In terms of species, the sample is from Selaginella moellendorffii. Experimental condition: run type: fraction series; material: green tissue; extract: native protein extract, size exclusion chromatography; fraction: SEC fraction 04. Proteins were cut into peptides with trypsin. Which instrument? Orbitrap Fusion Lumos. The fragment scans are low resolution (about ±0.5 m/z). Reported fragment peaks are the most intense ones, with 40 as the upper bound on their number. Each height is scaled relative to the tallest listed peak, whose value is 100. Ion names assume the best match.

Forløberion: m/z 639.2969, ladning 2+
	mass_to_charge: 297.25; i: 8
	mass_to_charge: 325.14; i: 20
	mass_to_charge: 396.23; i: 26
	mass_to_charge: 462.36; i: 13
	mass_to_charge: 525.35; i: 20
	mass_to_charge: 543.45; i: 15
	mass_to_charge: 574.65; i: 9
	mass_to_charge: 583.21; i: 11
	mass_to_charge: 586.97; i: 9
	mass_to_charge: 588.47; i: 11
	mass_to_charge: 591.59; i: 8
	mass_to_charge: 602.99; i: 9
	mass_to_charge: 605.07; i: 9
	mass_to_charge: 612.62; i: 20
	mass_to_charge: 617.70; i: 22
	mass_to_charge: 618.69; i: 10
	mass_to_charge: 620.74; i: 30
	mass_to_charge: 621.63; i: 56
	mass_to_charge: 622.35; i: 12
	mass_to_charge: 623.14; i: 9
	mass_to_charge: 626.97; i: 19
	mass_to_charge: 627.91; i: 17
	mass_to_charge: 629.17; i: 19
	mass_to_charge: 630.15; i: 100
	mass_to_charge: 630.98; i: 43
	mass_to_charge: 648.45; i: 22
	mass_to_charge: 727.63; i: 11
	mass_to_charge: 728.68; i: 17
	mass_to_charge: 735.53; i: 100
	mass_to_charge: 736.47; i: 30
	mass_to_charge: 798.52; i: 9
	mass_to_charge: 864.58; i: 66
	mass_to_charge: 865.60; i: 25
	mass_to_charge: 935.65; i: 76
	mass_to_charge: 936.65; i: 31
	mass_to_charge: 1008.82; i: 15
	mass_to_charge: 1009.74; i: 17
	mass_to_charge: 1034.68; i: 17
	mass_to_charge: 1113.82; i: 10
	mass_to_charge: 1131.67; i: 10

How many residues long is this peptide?
The peptide has 12 residues.

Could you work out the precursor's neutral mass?
1276.579 Da = 2 × (m/z − 1.00728).

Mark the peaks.
462.36  y4
591.59  y5
648.45  y6
735.53  y7
864.58  y8
935.65  y9
1034.68  y10
543.45  b5
1131.67  b11
525.35  b5-H2O
798.52  b8-H2O
630.15  p-H2O++
736.47  y7 isotope
865.60  y8 isotope
936.65  y9 isotope

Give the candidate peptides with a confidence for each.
{"ENVAESGESEVK": "99%"}

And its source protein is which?
Uncharacterized protein (SELMODRAFT_443333, D8S0I6), residues 380 to 391.

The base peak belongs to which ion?
m/z 735.53 is y7: the last 7 residues (SGESEVK), charge 1+.

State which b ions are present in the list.
b5 and b11.